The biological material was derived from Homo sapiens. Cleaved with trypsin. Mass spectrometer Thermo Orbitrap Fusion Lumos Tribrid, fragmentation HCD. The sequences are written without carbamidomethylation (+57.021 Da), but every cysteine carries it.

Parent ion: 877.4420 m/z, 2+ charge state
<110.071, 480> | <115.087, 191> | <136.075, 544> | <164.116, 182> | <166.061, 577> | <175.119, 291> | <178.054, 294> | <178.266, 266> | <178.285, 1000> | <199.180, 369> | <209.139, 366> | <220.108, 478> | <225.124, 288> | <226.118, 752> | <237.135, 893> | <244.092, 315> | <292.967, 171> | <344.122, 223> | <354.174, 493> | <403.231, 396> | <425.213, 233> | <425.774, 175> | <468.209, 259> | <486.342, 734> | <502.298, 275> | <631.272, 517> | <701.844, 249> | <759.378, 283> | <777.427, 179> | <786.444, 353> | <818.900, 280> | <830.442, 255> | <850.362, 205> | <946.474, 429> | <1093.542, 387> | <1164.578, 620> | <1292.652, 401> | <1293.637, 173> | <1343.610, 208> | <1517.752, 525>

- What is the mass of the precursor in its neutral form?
  (m/z − 1.00728) × 2 = 1752.869 Da.

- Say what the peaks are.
  175.119 (y1+) | 486.342 (y4+) | 786.444 (y7+) | 946.474 (y8+) | 1093.542 (y9+) | 1164.578 (y10+) | 1292.652 (y11+) | 1517.752 (y13+) | 759.378 (y13++) | 237.135 (b2+) | 701.844 (y12-H2O++) | 818.900 (y14-H2O++) | 209.139 (a2+) | 226.118 (int. PQ) | 354.174 (int. PQQ) | 425.213 (int. PQQA) | 110.071 (imm(H))

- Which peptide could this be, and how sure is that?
  VHPQQAFCNADVVIR (almost certain)

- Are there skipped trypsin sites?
  No site was missed.